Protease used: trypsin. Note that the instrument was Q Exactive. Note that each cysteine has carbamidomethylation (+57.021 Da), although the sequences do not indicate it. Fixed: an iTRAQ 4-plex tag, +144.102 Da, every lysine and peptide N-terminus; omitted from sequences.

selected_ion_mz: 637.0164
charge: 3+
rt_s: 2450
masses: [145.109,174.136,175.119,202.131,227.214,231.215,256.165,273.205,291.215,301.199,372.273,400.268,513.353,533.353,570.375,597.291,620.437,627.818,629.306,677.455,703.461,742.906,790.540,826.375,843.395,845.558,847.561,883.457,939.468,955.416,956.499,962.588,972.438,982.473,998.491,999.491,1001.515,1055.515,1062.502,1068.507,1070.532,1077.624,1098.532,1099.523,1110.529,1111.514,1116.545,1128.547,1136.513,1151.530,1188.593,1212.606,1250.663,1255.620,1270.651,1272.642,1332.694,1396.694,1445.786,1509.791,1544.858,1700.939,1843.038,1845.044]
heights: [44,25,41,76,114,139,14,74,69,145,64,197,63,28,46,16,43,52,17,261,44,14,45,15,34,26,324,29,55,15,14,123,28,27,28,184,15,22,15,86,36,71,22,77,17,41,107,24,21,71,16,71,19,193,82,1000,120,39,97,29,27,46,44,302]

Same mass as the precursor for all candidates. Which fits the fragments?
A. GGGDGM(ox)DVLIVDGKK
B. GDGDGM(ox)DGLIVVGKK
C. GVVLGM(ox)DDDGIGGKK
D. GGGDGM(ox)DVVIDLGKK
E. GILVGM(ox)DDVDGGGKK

(C)

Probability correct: 99%
Identified fragments:
m/z 145.109: cleaved tag
m/z 174.136: a1
m/z 202.131: b1
m/z 273.205: a2
m/z 291.215: y1
m/z 301.199: b2
m/z 372.273: a3
m/z 400.268: b3
m/z 513.353: b4
m/z 570.375: b5
m/z 620.437: y3
m/z 677.455: y4
m/z 790.540: y5
m/z 847.561: y6
m/z 962.588: y7
m/z 998.491: b9-CH4SO
m/z 1055.515: b10-CH4SO
m/z 1077.624: y8
m/z 1332.694: y11-CH4SO
m/z 1396.694: y11
m/z 1445.786: y12-CH4SO
m/z 1509.791: y12
m/z 1544.858: y13-CH4SO